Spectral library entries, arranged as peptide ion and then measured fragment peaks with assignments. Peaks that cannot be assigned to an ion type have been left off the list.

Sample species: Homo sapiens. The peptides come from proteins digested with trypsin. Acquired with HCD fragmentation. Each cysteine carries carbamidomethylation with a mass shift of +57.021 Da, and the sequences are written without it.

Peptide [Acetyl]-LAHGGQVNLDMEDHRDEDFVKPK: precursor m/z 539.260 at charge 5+
mz:110.072 int:11 immonium H
mz:120.081 int:5 immonium F
mz:128.107 int:20 a1
mz:129.103 int:38 y1-H2O
mz:130.086 int:4 y1-NH3
mz:147.113 int:8 y1
mz:156.102 int:9 b1
mz:181.109 int:4 internal-AH-CO
mz:200.140 int:22 internal-QV-CO
mz:201.124 int:4 internal-LD-CO
mz:209.104 int:15 internal-AH
mz:214.119 int:6 internal-VN
mz:219.080 int:8 internal-DM-CO
mz:226.155 int:22 y2-H2O
mz:228.134 int:9 internal-QV
mz:229.119 int:5 internal-LD
mz:244.166 int:51 y2
mz:247.075 int:3 internal-DM
mz:303.654 int:4 b6++
mz:336.204 int:7 a3
mz:364.198 int:17 b3
mz:372.261 int:10 y3
mz:380.168 int:9 internal-HGGQ
mz:421.218 int:10 b4
mz:424.224 int:8 y10+++
mz:471.332 int:4 y4
mz:478.241 int:21 b5
mz:549.261 int:18 y13+++
mz:567.301 int:5 y9++
mz:578.305 int:11 a6
mz:587.603 int:26 y14+++
mz:606.301 int:100 b6
mz:618.398 int:10 y5
mz:625.298 int:16 y15+++
mz:635.832 int:27 y10++
mz:663.311 int:9 y16+++
mz:677.375 int:4 a7
mz:693.347 int:10 y11++
mz:705.369 int:22 b7
mz:733.429 int:4 y6
mz:748.859 int:6 y12-H2O++
mz:757.866 int:17 y12++
mz:819.412 int:16 b8
mz:823.387 int:20 y13++
mz:871.897 int:6 y14-H2O++
mz:872.396 int:7 y14-H2O++ iso1
mz:880.900 int:25 y14++
mz:937.442 int:4 y15++
Certainty: strong, 90%

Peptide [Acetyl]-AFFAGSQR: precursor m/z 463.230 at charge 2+
mz:145.061 int:1 internal-GS
mz:157.109 int:1 y1-H2O
mz:158.092 int:8 y1-NH3
mz:175.119 int:30 y1
mz:191.118 int:6 internal-FA-CO
mz:198.087 int:2 internal-SQ-H2O
mz:216.098 int:6 internal-SQ
mz:219.113 int:4 internal-FA
mz:233.128 int:98 a2
mz:243.113 int:4 b2-H2O
mz:255.108 int:2 internal-GSQ-H2O
mz:261.123 int:26 b2
mz:267.149 int:6 internal-FF-CO
mz:273.120 int:1 internal-GSQ
mz:276.134 int:2 internal-FAG
mz:286.151 int:9 y2-NH3
mz:295.143 int:2 internal-FF
mz:303.178 int:3 y2
mz:344.156 int:2 internal-AGSQ
mz:363.166 int:1 internal-FAGS
mz:373.183 int:4 y3-NH3
mz:380.193 int:2 a3
mz:390.210 int:3 y3
mz:408.191 int:1 b3
mz:429.221 int:1 y4-H2O
mz:430.204 int:6 y4-NH3
mz:447.231 int:37 y4
mz:500.256 int:1 y5-H2O
mz:501.241 int:6 y5-NH3
mz:518.268 int:80 y5
mz:647.327 int:2 y6-H2O
mz:648.309 int:6 y6-NH3
mz:665.336 int:100 y6
mz:812.405 int:15 y7
Certainty: very strong, 99%

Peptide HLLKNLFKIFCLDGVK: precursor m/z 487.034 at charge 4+
mz:110.071 int:62 immonium H
mz:120.081 int:64 immonium F
mz:129.102 int:100 y1-H2O
mz:130.086 int:37 y1-NH3
mz:133.043 int:4 immonium C(cam)
mz:147.112 int:31 y1
mz:223.154 int:20 a2
mz:229.156 int:3 y2-NH3
mz:246.178 int:3 y2
mz:251.150 int:40 b2
mz:295.176 int:18 b5-NH3++
mz:303.203 int:19 y3
mz:346.225 int:28 b3-H2O
mz:360.233 int:4 b6++
mz:364.235 int:6 b3
mz:418.230 int:12 y4
mz:531.312 int:11 y5
mz:691.347 int:4 y6
mz:838.411 int:17 y7
mz:951.489 int:5 y8
Certainty: very strong, 99%

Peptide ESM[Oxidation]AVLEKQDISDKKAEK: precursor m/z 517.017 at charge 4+
mz:102.055 int:23 a1
mz:129.102 int:100 y1-H2O
mz:130.086 int:23 y1-NH3
mz:147.113 int:43 y1
mz:258.144 int:14 y2-H2O
mz:293.681 int:10 y5-NH3++
mz:302.195 int:30 y5++
mz:346.107 int:28 b3-H2O
mz:347.189 int:9 y3
mz:403.226 int:10 y7++
mz:417.145 int:17 b4-H2O
mz:459.767 int:23 y8++
mz:475.287 int:16 y4
mz:508.273 int:9 y9-H2O++
mz:511.286 int:35 y13+++
mz:544.306 int:25 y14+++
mz:567.982 int:25 y15+++
mz:572.306 int:15 y10-H2O++
mz:572.793 int:9 y10-NH3++
mz:581.316 int:15 y10++
mz:616.994 int:17 y16+++
mz:645.359 int:26 y11++
mz:665.311 int:13 b12-H2O++
mz:665.801 int:9 b12-NH3++
mz:700.872 int:9 y12-H2O++
mz:701.372 int:11 y6-NH3
mz:709.877 int:23 y12++
mz:766.423 int:38 y13++
mz:787.428 int:8 y7-H2O
mz:805.441 int:30 y7
mz:851.478 int:10 y15++
Certainty: very strong, 99%